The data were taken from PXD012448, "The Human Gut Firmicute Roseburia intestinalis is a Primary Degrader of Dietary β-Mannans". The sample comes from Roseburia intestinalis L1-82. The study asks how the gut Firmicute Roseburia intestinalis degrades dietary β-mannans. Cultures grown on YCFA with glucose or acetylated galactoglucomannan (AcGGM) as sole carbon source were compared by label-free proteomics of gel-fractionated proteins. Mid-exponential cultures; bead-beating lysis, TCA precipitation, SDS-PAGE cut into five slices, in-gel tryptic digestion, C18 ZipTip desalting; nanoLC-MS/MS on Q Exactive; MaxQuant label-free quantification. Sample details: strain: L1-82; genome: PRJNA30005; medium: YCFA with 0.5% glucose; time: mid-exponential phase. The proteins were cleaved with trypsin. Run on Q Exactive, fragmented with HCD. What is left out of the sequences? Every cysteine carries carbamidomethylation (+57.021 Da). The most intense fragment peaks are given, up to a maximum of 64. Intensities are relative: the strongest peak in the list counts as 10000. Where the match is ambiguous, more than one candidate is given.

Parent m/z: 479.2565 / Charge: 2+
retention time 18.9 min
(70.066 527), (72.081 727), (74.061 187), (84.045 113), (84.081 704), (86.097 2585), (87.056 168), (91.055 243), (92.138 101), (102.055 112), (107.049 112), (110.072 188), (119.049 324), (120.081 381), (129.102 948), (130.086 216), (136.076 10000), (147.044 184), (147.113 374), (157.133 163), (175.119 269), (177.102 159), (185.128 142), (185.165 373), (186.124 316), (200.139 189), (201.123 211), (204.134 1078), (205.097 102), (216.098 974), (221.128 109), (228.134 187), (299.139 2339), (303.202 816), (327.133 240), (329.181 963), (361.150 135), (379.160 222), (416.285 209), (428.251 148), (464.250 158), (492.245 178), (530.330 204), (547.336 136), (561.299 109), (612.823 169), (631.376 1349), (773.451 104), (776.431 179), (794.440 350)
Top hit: YYTNIVGK
Chance of being right: 99%
PTMs: none
Molecular formula: C45H68N10O13
Monoisotopic mass: 956.4967 Da
Cleavages seen: 7 of 7
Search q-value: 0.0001
Measured neutral mass: 956.498 Da
Fragment matches:
- imm V, 72.081
- imm T, 74.061
- imm K-NH3, 84.081
- imm L/I, 86.097
- imm N, 87.056
- y1-H2O, 129.102
- y1-NH3, 130.086
- imm Y, 136.076
- y1, 147.113
- y2-H2O, 186.124
- int. NI-CO, 200.139
- y2, 204.134
- int. TN, 216.098
- int. NI, 228.134
- a2, 299.139
- y3, 303.202
- b2, 327.133
- int. TNI, 329.181
- int. YTN-H2O, 361.150
- int. YTN, 379.160
- y4, 416.285
- int. TNIV, 428.251
- int. YTNI, 492.245
- y5, 530.330
- y6, 631.376
- y7-H2O, 776.431
- y7, 794.440